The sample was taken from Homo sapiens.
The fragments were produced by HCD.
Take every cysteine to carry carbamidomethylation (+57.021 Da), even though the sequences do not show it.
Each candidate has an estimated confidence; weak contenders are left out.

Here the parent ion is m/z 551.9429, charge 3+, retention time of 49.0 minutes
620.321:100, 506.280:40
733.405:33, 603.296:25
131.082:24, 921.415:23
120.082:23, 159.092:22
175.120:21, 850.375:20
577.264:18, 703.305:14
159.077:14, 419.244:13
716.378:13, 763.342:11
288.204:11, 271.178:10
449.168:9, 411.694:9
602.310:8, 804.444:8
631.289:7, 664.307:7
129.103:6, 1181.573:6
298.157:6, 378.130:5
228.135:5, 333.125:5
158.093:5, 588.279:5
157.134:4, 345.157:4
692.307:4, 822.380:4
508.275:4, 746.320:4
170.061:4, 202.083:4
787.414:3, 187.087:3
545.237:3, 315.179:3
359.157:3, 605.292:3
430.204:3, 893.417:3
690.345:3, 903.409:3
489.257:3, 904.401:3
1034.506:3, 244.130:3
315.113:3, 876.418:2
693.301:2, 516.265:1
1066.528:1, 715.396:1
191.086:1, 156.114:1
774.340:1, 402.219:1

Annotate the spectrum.
175.120 [y1 +R], 288.204 [y2 +L], 419.244 [y3 +M], 506.280 [y4 +S], 620.321 [y5 +N], 733.405 [y6 +L], 804.444 [y7 +A], 1181.573 [y10 +DDF], 159.077 [b2 +SA], 345.157 [b3 +W], 588.279 [b5 +KD], 703.305 [b6 +D], 850.375 [b7 +F], 921.415 [b8 +A], 1034.506 [b9 +L], 158.093 [y1-NH3], 271.178 [y2-NH3], 402.219 [y3-NH3], 602.310 [y5-H2O], 603.296 [y5-NH3], 715.396 [y6-H2O], 716.378 [y6-NH3], 787.414 [y7-NH3], 903.409 [b8-H2O], 131.082 [a2], 822.380 [a7], 893.417 [a8], 202.083 [internal NS], 228.135 [internal LN], 244.130 [internal KD], 315.113 [internal NSM-H2O], 333.125 [internal NSM], 359.157 [internal KDD], 378.130 [internal DDF], 449.168 [internal DDFA], 545.237 [internal WKDD], 120.082 [immonium F], 159.092 [immonium W]

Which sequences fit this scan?
SAWKDDFALNSMLR
Match probability: 99%